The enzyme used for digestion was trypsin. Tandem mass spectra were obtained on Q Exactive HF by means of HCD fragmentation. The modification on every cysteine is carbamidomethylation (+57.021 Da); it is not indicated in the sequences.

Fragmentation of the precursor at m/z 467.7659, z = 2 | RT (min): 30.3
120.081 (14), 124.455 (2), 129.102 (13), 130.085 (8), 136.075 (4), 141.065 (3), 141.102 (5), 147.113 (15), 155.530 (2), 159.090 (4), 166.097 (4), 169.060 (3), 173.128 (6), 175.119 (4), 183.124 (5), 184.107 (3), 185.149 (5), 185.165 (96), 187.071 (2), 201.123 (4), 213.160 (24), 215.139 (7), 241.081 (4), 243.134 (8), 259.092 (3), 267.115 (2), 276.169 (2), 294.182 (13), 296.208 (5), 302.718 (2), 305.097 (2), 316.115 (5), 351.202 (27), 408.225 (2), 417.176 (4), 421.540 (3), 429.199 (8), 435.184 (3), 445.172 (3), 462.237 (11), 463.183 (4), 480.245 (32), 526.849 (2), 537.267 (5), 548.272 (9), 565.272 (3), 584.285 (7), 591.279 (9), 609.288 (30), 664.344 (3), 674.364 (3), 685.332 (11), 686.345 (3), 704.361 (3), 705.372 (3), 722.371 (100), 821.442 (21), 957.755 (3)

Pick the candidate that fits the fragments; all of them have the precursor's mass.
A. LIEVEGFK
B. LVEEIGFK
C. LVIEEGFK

LVIEEGFK, option C. Matched fragment ions of the b and y series: 5 for A, 6 for B and 8 for C.

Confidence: 99%
Peaks accounted for: 120.081 -> immonium F | 129.102 -> y1-H2O | 130.085 -> y1-NH3 | 147.113 -> y1 | 169.060 -> EG-H2O internal | 185.165 -> a2 | 187.071 -> EG internal | 213.160 -> b2 | 215.139 -> IE-CO internal | 241.081 -> EE-H2O internal | 243.134 -> IE internal | 259.092 -> EE internal | 276.169 -> y2-H2O | 294.182 -> y2 | 316.115 -> EEG internal | 351.202 -> y3 | 429.199 -> IEEG internal | 462.237 -> y4-H2O | 463.183 -> EEGF internal | 480.245 -> y4 | 591.279 -> y5-H2O | 609.288 -> y5 | 704.361 -> y6-H2O | 722.371 -> y6 | 821.442 -> y7